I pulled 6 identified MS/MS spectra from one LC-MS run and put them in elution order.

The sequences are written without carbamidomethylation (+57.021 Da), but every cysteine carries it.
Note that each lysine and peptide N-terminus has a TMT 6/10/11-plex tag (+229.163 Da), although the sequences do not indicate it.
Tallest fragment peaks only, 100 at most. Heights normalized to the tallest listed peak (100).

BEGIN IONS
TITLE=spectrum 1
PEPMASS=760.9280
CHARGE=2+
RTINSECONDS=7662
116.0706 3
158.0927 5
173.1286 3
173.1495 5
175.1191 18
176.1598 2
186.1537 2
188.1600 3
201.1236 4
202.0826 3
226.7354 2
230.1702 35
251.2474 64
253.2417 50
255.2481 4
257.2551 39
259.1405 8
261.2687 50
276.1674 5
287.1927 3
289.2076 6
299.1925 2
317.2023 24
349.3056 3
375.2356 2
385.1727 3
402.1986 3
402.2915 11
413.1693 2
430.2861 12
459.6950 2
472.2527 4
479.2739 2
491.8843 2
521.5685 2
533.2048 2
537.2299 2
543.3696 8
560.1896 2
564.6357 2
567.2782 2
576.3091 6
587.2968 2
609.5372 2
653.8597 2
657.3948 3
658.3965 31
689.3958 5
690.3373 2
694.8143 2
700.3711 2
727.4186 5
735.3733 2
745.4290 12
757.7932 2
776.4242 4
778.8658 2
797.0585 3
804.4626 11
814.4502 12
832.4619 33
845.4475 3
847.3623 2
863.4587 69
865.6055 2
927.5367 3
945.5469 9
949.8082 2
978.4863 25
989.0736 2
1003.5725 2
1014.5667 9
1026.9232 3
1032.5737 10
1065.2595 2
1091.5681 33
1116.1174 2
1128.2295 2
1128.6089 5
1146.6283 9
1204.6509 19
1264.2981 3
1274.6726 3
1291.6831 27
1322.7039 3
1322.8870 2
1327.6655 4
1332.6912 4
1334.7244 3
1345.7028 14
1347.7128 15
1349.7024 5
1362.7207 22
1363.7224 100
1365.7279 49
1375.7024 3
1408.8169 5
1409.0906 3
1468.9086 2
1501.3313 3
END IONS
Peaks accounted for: 175.1191 y1; 276.1674 y2; 375.2356 y3; 576.3091 y5; 689.3958 y6; 776.4242 y7; 863.4587 y8; 978.4863 y9; 1091.5681 y10; 1204.6509 y11; 317.2023 b1; 430.2861 b2; 543.3696 b3; 658.3965 b4; 745.4290 b5; 832.4619 b6; 945.5469 b7; 1032.5737 b8; 1146.6283 b9; 158.0927 y1-NH3; 259.1405 y2-NH3; 472.2527 y4-NH3; 845.4475 y8-H2O; 727.4186 b5-H2O; 814.4502 b6-H2O; 927.5367 b7-H2O; 1014.5667 b8-H2O; 1128.6089 b9-H2O; 289.2076 a1; 402.2915 a2; 804.4626 a6; 402.1986 int. SLSN; 230.1702 intact tag
Ranking:
* SILDSSLSNVTR (0.99)
Monoisotopic mass: 1519.8409 Da
Error: +0.4 ppm
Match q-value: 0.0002
Precursor neutral mass: 1519.841 Da

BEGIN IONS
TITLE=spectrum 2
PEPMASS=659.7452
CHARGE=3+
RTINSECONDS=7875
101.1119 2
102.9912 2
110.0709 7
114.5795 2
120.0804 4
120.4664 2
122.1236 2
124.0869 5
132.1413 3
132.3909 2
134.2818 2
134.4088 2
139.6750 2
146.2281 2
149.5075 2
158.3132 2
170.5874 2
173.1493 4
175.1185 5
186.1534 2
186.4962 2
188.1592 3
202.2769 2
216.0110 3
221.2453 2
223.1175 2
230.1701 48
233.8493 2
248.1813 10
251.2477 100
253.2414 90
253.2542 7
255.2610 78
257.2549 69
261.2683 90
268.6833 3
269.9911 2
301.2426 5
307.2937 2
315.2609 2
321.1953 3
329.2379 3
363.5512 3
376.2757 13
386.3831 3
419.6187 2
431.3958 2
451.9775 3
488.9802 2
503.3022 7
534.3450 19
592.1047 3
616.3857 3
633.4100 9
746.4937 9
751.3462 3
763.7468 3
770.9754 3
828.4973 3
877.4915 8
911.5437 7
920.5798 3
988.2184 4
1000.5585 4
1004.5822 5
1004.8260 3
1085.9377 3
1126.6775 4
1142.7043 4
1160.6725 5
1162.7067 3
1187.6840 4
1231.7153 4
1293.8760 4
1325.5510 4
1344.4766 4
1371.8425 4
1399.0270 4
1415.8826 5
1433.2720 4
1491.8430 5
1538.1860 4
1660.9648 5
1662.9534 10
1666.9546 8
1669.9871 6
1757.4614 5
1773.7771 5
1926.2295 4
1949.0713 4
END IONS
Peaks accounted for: 376.2757 y1; 534.3450 y3; 633.4100 y4; 746.4937 y5; 1004.5822 y7; 329.2379 b1; 503.3022 b3; 616.3857 b4; 1231.7153 b7; 301.2426 a1; 230.1701 intact tag
Ranking:
* VSSIKEELVGTK (0.90)
Monoisotopic mass: 1976.2126 Da
Error: +0.6 ppm
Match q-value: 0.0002
Precursor neutral mass: 1976.214 Da

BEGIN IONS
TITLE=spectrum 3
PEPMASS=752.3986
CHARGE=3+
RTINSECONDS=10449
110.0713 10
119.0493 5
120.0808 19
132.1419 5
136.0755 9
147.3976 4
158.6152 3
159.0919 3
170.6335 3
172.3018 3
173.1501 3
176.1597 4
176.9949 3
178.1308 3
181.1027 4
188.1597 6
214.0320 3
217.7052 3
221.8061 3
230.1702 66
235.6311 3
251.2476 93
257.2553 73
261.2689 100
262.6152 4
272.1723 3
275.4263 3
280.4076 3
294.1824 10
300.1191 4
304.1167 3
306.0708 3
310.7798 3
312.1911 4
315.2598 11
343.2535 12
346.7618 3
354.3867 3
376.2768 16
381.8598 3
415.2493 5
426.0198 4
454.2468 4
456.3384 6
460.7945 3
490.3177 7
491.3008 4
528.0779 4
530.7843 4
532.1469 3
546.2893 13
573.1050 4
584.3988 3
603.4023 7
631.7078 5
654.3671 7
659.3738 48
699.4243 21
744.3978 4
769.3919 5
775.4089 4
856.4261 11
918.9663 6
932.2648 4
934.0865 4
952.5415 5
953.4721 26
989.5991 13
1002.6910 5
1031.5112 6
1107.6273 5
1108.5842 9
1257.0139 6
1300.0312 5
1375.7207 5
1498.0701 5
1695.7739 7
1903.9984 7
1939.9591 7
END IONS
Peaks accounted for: 376.2768 y1; 491.3008 y2; 654.3671 y3; 769.3919 y4; 856.4261 y5; 953.4721 y6; 415.2493 b2; 546.2893 b3; 659.3738 b4; 952.5415 b7-H2O; 294.1824 int. PLT-H2O; 300.1191 int. PSD; 312.1911 int. PLT; 120.0808 Imm-F; 136.0755 Imm-Y; 230.1702 intact tag
Ranking:
* QGMLPLTFANPSDYDK (0.99)
Monoisotopic mass: 2254.1710 Da
Error: +1.3 ppm
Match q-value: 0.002
Precursor neutral mass: 2254.174 Da

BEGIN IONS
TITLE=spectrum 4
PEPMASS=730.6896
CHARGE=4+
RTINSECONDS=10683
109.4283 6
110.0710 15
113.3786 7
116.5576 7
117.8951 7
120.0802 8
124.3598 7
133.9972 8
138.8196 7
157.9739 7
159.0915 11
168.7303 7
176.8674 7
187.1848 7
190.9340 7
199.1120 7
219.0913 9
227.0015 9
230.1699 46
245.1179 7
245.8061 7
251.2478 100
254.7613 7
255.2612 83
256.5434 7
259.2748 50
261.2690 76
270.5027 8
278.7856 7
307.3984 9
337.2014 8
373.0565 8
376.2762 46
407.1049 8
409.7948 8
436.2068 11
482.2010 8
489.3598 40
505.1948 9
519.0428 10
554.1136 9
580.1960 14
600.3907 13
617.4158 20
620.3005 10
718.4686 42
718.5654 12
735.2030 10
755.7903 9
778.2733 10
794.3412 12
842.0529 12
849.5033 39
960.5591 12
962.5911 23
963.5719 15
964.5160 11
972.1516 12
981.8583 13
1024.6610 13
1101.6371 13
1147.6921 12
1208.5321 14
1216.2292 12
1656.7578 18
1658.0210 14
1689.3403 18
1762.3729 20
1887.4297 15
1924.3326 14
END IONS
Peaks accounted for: 376.2762 y1; 489.3598 y2; 617.4158 y3; 718.4686 y4; 849.5033 y5; 962.5911 y6; 1101.6371 b13^2; 600.3907 y3-NH3; 230.1699 intact tag
Ranking:
* KADEINKLEQTIMTQLK (0.90)
Monoisotopic mass: 2918.7286 Da
Error: +0.2 ppm
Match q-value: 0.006
Precursor neutral mass: 2918.729 Da

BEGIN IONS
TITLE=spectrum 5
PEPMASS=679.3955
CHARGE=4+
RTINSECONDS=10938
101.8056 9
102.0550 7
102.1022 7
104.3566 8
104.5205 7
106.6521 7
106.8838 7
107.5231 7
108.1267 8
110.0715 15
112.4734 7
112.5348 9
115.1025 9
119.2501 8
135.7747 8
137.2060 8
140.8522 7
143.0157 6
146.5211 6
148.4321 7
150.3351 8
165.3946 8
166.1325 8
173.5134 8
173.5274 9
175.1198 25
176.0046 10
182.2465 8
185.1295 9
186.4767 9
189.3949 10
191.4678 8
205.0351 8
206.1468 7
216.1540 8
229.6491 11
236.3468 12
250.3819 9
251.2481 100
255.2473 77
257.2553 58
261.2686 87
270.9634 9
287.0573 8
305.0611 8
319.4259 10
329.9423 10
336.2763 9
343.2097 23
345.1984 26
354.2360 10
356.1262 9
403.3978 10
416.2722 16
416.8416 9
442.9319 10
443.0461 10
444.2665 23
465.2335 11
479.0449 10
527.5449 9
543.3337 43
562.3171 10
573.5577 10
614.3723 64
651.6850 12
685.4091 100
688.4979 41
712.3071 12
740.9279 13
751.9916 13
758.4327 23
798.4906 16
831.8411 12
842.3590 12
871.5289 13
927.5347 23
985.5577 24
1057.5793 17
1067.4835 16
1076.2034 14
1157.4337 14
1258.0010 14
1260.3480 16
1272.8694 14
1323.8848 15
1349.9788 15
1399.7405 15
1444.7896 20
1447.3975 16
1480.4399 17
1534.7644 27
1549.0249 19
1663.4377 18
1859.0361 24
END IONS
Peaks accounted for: 175.1198 y1; 343.2097 y3; 345.1984 b1; 444.2665 b2; 543.3337 b3; 614.3723 b4; 685.4091 b5; 798.4906 b6; 927.5347 b7; 758.4327 y6-NH3; 985.5577 y8-NH3; 416.2722 a2; 102.0550 Imm-E
Ranking:
* DVVAALEEAKDINIYLRPAR (0.90)
Monoisotopic mass: 2713.5532 Da
Error: -0.1 ppm
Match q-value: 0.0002
Precursor neutral mass: 2713.553 Da

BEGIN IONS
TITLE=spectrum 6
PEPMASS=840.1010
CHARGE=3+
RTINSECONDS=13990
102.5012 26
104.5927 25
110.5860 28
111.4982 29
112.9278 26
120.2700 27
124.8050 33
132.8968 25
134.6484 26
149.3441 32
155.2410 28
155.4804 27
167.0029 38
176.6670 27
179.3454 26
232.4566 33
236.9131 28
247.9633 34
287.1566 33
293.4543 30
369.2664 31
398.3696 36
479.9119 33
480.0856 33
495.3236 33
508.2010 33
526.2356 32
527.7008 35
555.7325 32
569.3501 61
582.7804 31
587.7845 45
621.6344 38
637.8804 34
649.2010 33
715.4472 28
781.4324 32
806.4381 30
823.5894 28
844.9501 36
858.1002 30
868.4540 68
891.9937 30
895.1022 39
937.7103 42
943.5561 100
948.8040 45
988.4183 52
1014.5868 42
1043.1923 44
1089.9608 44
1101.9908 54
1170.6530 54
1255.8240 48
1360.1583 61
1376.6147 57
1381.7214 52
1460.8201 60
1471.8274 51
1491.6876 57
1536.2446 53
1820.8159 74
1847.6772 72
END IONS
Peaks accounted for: 715.4472 y7; 943.5561 y9; 1014.5868 y10; 569.3501 b3; 781.4324 b5; 868.4540 b6
Ranking:
* EPLPDSPFTCMALDVTGALVR (0.90)
Monoisotopic mass: 2517.2810 Da
Error: +0.1 ppm
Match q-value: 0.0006
Precursor neutral mass: 2517.281 Da

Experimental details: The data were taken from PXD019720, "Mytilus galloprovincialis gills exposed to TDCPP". The sample was sourced from Mytilus galloprovincialis. Recorded for this sample: run type: fraction series; material: gills; mixed conditions: control, solvent control (acetone) and TDCPP 10 µg/L at 7 and 28 days; extract: high pH reversed-phase peptide fraction; fraction: fraction 6. The digest was prepared with trypsin. Recorded on LTQ Orbitrap Elite.